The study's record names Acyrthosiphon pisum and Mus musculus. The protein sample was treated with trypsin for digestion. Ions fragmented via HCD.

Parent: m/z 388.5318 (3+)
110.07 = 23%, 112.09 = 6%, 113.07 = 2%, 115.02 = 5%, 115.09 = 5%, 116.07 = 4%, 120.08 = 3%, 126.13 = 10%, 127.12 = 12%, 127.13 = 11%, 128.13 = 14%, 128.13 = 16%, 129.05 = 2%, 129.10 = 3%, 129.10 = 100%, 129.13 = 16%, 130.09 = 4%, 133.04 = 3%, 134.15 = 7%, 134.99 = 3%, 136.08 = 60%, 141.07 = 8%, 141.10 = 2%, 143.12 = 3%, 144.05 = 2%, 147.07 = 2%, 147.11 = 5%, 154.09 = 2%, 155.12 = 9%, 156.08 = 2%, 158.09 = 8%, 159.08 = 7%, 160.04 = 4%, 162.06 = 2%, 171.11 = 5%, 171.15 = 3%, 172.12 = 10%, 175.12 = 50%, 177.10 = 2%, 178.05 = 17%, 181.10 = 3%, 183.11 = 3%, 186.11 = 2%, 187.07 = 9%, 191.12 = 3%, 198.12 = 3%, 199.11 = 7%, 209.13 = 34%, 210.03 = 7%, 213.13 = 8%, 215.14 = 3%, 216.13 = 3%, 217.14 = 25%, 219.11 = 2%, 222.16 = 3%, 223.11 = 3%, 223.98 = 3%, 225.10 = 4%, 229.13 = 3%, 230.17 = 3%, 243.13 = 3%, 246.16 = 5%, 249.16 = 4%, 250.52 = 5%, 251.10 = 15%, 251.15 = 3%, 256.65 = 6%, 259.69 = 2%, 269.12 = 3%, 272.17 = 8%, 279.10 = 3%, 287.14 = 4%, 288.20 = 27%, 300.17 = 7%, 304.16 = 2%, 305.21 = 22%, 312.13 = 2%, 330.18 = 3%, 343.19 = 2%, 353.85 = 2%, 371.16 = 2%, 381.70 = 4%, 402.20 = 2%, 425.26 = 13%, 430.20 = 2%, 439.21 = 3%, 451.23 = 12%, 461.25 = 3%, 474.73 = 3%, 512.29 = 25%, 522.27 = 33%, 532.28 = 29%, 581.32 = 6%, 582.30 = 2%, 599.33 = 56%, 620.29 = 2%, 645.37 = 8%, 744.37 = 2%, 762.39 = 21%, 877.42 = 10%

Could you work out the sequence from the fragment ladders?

Precursor at m/z 388.5318 and 3+, hence neutral mass 1162.574 Da.

Reading from the C-terminal end, the y series starts at water plus a proton (19.018):
y1 175.12: +156.10 = R
y2 288.20: +113.08 = L/I
y3 425.26: +137.06 = H
y4 512.29: +87.03 = S
y5 599.33: +87.04 = S
y6 762.39: +163.06 = Y
y7 877.42: +115.03 = D
Remaining mass between the last y ion and MH+: 286.16 = residues not identified by this step

Starting from a proton (1.007), the b series reads from the N-terminus:
b2 216.13: +215.12 = a gap, perhaps K + S
b? 402.20: +186.07 = a gap, perhaps W, or A + D, or E + G

Across the two ladders, b 216.13 to the complement of y 877.42: 71.04 = A

Together the steps give <gap 215.12>ADYSSHLR, with each open stretch written as its mass. Read L as L or I.

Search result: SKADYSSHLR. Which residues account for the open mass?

- SK: calculated 215.127, observed 215.12
Its calculated mass is 1162.573 Da, and the precursor gives 1162.574.

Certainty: confident
Peak identities: {"136.08": "immonium Y", "599.33": "y(5)", "175.12": "y(1)", "288.20": "y(2)", "512.29": "y(4)", "110.07": "immonium H", "762.39": "y(6)", "425.26": "y(3)", "877.42": "y(7)", "158.09": "y(1)-NH3", "213.13": "y(3)++", "199.11": "b(2)-NH3", "300.17": "y(5)++", "112.09": "immonium R-NH3", "581.32": "y(5)-H2O", "256.65": "y(4)++", "381.70": "y(6)++", "439.21": "y(7)++", "216.13": "b(2)", "198.12": "b(2)-H2O", "474.73": "y(8)++", "312.13": "int(SSH)", "582.30": "y(5)-NH3", "402.20": "b(4)", "744.37": "y(6)-H2O", "430.20": "y(7)-H2O++"}